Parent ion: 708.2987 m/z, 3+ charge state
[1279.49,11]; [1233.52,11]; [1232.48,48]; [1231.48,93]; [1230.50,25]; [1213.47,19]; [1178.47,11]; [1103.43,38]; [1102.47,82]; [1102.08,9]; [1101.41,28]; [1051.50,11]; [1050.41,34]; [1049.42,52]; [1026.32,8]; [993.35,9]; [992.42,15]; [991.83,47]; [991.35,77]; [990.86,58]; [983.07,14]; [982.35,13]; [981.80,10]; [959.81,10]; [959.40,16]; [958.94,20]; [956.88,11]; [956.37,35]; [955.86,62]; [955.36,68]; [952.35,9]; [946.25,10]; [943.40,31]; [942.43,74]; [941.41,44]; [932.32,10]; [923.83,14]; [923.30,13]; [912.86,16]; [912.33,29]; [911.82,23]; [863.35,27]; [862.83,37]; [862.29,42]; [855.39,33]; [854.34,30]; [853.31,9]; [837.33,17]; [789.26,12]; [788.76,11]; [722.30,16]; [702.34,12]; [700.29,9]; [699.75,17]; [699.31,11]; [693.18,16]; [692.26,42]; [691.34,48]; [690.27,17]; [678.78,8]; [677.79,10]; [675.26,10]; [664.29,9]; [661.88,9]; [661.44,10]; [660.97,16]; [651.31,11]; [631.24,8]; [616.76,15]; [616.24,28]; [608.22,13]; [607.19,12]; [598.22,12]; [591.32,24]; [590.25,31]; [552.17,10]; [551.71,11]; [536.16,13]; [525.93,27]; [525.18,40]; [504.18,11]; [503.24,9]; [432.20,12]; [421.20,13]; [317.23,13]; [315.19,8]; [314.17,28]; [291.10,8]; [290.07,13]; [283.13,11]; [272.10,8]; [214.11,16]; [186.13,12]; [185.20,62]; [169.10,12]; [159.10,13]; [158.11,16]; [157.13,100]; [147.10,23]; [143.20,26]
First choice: AAASVM[+15.9949]C[+57.0215]HTEPDDADDFVR - very strong
Molecular formula: C86H131N25O34S2
Calculated mass: 2121.8732 Da
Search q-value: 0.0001
Protein match: Testis-expressed protein 30 (Tex30, Q3TUU5)
Protein's organism: Mus musculus
Residues whose order the peaks leave open: C7-H8, F17-R19
Peak identities: 143.20: b2 | 157.13: y1-H2O | 214.11: b3 | 283.13: b4-H2O | 421.20: y3 | 525.18: y9²⁺ | 536.16: y4 | 651.31: y5 | 722.30: y6 | 788.76: y13²⁺ | 837.33: y7 | 862.29: y14²⁺ | 911.82: y15²⁺ | 952.35: y8 | 955.36: y16²⁺ | 991.35: y17²⁺ | 1049.42: y9 | 1050.41: y9 M+1 | 1178.47: y10 | 1279.49: y11

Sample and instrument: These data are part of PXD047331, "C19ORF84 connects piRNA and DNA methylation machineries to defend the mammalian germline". The sample was taken from Mus musculus. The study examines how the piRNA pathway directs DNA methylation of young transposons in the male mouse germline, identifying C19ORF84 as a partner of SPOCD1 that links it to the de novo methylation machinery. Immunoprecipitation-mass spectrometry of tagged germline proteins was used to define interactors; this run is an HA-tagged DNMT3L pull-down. Protease: trypsin. Acquisition: HCD on Orbitrap Fusion Lumos. Low-resolution MS/MS; allow 0.5 m/z on fragment masses.